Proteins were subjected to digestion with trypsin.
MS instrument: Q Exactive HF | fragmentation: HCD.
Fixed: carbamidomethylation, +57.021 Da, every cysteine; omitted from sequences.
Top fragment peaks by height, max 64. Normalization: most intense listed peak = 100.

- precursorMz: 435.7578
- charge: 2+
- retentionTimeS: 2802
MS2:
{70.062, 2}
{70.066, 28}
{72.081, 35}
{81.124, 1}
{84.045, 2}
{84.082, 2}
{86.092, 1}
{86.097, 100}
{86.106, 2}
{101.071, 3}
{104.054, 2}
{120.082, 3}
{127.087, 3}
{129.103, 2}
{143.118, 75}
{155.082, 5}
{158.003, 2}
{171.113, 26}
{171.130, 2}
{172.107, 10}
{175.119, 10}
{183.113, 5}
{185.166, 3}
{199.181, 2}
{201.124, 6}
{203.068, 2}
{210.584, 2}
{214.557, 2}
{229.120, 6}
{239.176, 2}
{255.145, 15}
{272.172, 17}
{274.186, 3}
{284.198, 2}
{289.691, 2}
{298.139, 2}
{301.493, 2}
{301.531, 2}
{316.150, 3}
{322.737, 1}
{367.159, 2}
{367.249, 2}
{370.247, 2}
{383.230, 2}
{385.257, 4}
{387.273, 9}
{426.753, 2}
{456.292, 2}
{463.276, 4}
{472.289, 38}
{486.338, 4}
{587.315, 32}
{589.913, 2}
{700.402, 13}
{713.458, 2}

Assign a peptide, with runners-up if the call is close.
{"GLLDSIPR": "98%"}

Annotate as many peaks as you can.
ion	m/z
imm L/I	86.097
a2	143.118
y4	472.289
y5	587.315
imm P	70.066
b2	171.113
y2	272.172
y2-NH3	255.145
y6	700.402
y1	175.119
internal LD	229.120
internal SI	201.124
internal SI-H2O	183.113
y3	385.257
internal LDS	316.150
precursor-H2O++	426.753
b3	284.198
internal DS	203.068
internal LDS-H2O	298.139
y3-H2O	367.249

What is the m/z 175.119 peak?
Ion y1 is the peak at m/z 175.119: the last residue (R), charge 1+.